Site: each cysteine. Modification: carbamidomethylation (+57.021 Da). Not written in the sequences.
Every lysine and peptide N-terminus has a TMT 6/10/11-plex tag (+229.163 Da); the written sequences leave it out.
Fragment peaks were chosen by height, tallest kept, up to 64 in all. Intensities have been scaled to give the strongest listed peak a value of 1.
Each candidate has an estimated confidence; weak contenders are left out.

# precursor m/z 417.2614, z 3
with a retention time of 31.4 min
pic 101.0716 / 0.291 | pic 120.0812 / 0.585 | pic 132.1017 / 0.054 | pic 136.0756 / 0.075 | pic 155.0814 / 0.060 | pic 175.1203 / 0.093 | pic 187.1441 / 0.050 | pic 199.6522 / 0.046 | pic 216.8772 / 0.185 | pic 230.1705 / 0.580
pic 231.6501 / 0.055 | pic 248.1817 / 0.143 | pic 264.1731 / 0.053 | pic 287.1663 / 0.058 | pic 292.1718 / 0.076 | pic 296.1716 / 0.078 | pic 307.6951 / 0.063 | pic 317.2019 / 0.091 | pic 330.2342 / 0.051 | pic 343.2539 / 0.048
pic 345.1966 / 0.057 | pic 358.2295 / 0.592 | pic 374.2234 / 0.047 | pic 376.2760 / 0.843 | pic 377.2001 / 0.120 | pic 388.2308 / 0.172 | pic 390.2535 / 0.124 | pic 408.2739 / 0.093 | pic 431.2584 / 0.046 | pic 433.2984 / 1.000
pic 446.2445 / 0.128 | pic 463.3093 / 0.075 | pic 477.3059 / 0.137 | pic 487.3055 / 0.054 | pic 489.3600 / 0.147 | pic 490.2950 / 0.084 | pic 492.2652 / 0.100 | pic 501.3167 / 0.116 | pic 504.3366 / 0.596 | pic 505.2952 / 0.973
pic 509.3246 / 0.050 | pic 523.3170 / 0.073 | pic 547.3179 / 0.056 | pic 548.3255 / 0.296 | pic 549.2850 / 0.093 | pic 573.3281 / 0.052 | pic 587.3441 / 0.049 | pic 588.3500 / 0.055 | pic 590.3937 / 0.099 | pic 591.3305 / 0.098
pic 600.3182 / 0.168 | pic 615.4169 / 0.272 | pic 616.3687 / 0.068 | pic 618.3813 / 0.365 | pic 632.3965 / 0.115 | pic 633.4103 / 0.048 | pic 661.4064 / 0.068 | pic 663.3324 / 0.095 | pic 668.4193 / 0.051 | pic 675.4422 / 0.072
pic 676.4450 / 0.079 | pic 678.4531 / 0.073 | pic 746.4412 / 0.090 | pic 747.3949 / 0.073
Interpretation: QFLQAGK
Probability: 99%
Alternatives: n/a
Modifications: only the fixed ones
Calculated monoisotopic mass: 1248.7596 Da
Matched intensity: 59%
Backbone bonds with an ion: 6 of 6
Protein's organism: Rattus norvegicus
Observed mass: 1248.762 Da
Stretches of unproven order: none
Assigned peaks: 376.28 is y1 +K; 433.30 is y2 +G; 504.34 is y3 +A; 632.40 is y4 +Q; 358.23 is b1 +Q; 505.30 is b2 +F; 618.38 is b3 +L; 746.44 is b4 +Q; 487.31 is y3-NH3; 330.23 is a1; 477.31 is a2; 590.39 is a3; 101.07 is imm Q; 120.08 is imm F; 230.17 is whole tag

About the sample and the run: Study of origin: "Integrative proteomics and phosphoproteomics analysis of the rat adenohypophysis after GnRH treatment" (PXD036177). Source species: Rattus norvegicus. Sample details: material: adenohypophysis; multiplexed conditions: negative control and GnRH (gonadorelin) treated. The protease here was trypsin. Fragmentation by HCD; spectra measured on Q Exactive HF.